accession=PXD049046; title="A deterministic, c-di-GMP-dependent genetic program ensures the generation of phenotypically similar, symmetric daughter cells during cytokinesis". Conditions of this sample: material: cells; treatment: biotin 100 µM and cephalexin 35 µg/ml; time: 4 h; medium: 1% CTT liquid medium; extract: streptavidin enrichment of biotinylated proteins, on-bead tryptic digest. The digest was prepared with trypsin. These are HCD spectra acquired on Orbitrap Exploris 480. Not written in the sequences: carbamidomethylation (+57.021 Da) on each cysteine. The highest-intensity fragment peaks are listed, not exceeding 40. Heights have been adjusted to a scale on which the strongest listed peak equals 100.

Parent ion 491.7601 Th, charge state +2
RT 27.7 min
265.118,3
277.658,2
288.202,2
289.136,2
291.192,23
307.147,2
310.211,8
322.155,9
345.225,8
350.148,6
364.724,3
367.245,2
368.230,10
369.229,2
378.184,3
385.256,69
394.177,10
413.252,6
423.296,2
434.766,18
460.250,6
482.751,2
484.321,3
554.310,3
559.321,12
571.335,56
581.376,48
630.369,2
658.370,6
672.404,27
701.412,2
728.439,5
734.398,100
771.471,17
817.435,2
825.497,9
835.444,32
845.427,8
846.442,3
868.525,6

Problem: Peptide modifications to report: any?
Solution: Modifications to report: none.

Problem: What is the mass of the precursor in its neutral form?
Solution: Neutral mass: 981.506 Da; formula: (m/z − 1.00728) × 2.

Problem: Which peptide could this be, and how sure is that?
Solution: FTYWPLR - 99%

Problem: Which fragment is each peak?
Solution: 734.398 (y5); 385.256 (y3); 571.335 (y4); 835.444 (y6); 368.230 (y3-NH3); 394.177 (b3-H2O); 322.155 (int YW-CO); 350.148 (int YW); 554.310 (y4-NH3); 265.118 (int TY); 817.435 (y6-H2O); 367.245 (y3-H2O); 482.751 (parent-H2O++); 277.658 (y4-NH3++); 288.202 (y2)
Looks chimeric with: LPVLVDLGR/2 at m/z 491.31, with 310.211 (b3); 345.225 (y3); 423.296 (b4); 460.250 (y4); 559.321 (y5); 672.404 (y6); 771.471 (y7); 868.525 (y8)